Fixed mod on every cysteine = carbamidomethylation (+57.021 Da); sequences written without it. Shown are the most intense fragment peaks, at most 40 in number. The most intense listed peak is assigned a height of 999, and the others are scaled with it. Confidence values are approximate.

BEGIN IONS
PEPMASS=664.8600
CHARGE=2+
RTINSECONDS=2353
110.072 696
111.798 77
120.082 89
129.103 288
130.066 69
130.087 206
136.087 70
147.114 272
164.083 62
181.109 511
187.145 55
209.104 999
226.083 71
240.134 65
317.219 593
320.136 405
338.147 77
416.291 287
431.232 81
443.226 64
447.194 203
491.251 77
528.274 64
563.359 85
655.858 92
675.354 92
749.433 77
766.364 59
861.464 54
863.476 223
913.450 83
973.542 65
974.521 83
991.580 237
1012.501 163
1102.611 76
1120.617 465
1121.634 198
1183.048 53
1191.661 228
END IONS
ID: HAEKNWFVGLK, near certain, 99%
PTMs: none | Monoisotopic mass: 1327.7037 Da | Precursor error: +1.3 ppm | Bond coverage: 9 of 10 | Taxon: Homo sapiens | Precursor neutral mass: 1327.705 Da | Residues the ladder does not order: G9-L10
Fragment annotation:
m/z 147.114: y1
m/z 317.219: y3
m/z 416.291: y4
m/z 563.359: y5
m/z 749.433: y6
m/z 863.476: y7
m/z 991.580: y8
m/z 1120.617: y9
m/z 1191.661: y10
m/z 209.104: b2
m/z 338.147: b3
m/z 766.364: b6
m/z 1012.501: b8
m/z 129.103: y1-H2O
m/z 130.087: y1-NH3
m/z 1102.611: y9-H2O
m/z 320.136: b3-H2O
m/z 181.109: a2
m/z 655.858: prec-H2O²⁺
m/z 443.226: int. AEKN
m/z 110.072: Imm-H
m/z 120.082: Imm-F

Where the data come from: Species: Homo sapiens. Enzyme used for proteolysis: trypsin. How were the ions fragmented? By HCD.